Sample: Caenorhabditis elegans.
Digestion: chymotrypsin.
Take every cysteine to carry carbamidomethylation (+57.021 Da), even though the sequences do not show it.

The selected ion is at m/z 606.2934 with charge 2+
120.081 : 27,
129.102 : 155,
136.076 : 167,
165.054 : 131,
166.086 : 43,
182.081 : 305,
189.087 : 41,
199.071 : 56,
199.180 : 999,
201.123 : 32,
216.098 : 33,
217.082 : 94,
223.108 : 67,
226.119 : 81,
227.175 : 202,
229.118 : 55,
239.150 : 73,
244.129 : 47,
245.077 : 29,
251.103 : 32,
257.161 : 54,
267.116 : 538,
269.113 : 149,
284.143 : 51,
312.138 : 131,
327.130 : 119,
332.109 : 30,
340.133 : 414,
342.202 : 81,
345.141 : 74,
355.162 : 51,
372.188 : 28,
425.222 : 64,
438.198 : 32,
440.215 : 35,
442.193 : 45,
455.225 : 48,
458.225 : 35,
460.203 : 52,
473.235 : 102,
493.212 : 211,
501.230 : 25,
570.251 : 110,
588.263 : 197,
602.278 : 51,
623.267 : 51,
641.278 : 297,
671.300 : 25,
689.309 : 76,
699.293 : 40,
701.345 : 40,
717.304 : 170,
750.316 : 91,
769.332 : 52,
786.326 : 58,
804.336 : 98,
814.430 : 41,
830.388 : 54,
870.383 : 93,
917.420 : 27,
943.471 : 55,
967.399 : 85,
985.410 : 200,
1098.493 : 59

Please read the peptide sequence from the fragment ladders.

Since the precursor at m/z 606.2934 has charge 2+, its neutral mass is 1210.572 Da.

Reading from the C-terminal end, the y series starts at water plus a proton (19.018):
y1 182.081: +163.063 = Y
y2 269.113: +87.032 = S
y 641.278: +372.165 = maybe W + W
y 769.332: +128.054 = Q
y 870.383: +101.051 = T
y 985.410: +115.027 = D
y 1098.493: +113.083 = L/I
From the final y ion to the full peptide (MH+): 113.09 = L/I

Here is the b series, read from the N-terminus and starting from a proton (1.007):
b2 227.175: +226.168 = maybe L/I + L/I
b3 342.202: +115.027 = D
b 814.430: +472.228 = an open gap
b 943.471: +129.041 = E
Interval from the last b ion to the full peptide (MH+ less H2O): 250.10 = a gap, perhaps S + Y

Joining the ladders at b 814.430 and y 641.278: 243.12 = a gap, perhaps D + K, or R + S

Result: LLDTQ[243.12]ESY, incomplete where a mass is shown. L stands for leucine or isoleucine, which have the same mass.

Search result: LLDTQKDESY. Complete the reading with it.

- KD: calculated 243.122, observed 243.12
Peptide mass: 1210.572 Da (calculated).

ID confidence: 99%
Matched peaks: {"182.081": "y1", "269.113": "y2", "641.278": "y5", "769.332": "y6", "870.383": "y7", "985.410": "y8", "493.212": "y8++", "1098.493": "y9", "227.175": "b2", "342.202": "b3", "814.430": "b7", "943.471": "b8", "251.103": "y2-H2O", "623.267": "y5-H2O", "312.138": "y5-H2O++", "967.399": "y8-H2O", "199.180": "a2", "189.087": "internal-DT-CO", "199.071": "internal-DT-H2O", "201.123": "internal-LD-CO", "217.082": "internal-DT", "229.118": "internal-LD", "244.129": "internal-KD", "245.077": "internal-DE", "257.161": "internal-QK", "327.130": "internal-DTQ-H2O", "332.109": "internal-DES", "345.141": "internal-DTQ", "372.188": "internal-QKD", "458.225": "internal-LDTQ", "460.203": "internal-KDES", "473.235": "internal-DTQK", "501.230": "internal-QKDE", "136.076": "immonium Y"}